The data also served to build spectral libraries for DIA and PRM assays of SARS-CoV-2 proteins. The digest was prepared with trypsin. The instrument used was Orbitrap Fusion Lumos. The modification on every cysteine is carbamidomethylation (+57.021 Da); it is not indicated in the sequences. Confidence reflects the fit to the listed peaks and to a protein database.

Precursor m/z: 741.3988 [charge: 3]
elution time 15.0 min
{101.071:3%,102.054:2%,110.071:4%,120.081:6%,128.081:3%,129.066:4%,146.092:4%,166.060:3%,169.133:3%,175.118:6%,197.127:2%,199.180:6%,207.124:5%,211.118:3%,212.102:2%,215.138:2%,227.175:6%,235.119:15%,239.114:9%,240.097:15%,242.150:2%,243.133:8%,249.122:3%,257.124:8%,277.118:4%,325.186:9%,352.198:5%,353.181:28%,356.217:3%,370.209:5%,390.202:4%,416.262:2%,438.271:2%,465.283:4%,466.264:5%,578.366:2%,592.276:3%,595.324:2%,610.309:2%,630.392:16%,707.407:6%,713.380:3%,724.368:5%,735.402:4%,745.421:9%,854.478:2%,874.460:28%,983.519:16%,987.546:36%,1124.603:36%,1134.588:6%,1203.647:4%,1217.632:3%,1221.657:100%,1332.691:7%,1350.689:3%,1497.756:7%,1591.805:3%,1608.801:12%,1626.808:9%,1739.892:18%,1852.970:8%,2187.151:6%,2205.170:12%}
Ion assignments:
  175.118 y1
  416.262 y3
  630.392 y5
  745.421 y6
  874.460 y7
  987.546 y8
  1124.603 y9
  1221.657 y10
  1350.689 y11
  1497.756 y12
  1626.808 y13
  1739.892 y14
  1852.970 y15
  257.124 b2
  370.209 b3
  1203.647 y10-H2O
  1332.691 y11-H2O
  1608.801 y13-H2O
  239.114 b2-H2O
  240.097 b2-NH3
  352.198 b3-H2O
  353.181 b3-NH3
  465.283 b4-H2O
  466.264 b4-NH3
  578.366 b5-H2O
  707.407 b6-H2O
  854.478 b7-H2O
  1217.632 b10-H2O
  101.071 a1
  197.127 int(TL-H2O)
  199.180 int(LL-CO)
  207.124 int(PH-CO)
  215.138 int(TL)
  227.175 int(LL)
  235.119 int(PH)
  242.150 int(QL)
  243.133 int(LE)
  249.122 int(EF-CO)
  277.118 int(EF)
  356.217 int(LLE)
  390.202 int(LEF)
  102.054 immonium E
  110.071 immonium H
  120.081 immonium F
Peptide: QQLLLEFEPHLEDTLLQR
Assignment confidence: secure, 99%
Other candidates: none close
PTMs: none; Chemical formula: C100H160N26O31; Calculated monoisotopic mass: 2221.1743 Da; Cleavages seen: 14 of 17; Observed mass: 2221.175 Da; Order not shown by the fragments: T14-L15, L16-Q17